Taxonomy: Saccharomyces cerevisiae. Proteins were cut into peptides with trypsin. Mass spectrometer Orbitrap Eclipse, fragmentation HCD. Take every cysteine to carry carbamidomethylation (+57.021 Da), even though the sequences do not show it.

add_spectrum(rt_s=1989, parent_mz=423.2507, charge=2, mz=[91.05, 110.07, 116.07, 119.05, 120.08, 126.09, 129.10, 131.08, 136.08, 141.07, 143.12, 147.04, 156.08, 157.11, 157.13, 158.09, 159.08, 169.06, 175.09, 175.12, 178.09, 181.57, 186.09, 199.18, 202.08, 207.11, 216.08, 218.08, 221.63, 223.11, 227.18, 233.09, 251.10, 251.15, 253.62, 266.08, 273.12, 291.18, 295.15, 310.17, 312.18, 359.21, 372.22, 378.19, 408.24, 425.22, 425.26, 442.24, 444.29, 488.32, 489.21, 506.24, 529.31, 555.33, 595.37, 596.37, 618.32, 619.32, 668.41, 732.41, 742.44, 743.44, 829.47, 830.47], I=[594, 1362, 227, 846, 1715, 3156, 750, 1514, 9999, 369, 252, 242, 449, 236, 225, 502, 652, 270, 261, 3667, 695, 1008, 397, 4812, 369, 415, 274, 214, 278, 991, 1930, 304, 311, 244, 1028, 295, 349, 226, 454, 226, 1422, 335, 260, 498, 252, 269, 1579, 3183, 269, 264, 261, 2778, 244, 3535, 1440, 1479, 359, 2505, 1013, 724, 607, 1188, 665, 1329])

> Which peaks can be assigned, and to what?
y1 +R 175.12, y4 +PM[Oxidation]S 506.24, y4++ 253.62, y5 +L 619.32, y5++ 310.17, y6 +I 732.41, b2 +II 227.18, y1-H2O 157.11, y1-NH3 158.09, y4-CH4SO 442.24, y4-NH3 489.21, y4-CH4SO++ 221.63, y5-CH4SO 555.33, y6-CH4SO 668.41, a2 199.18

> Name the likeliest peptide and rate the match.
IILPM[Oxidation]SR
Est. probability: 95%

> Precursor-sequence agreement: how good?
The mass error is +3.3 ppm, as the calculated m/z is 423.2493.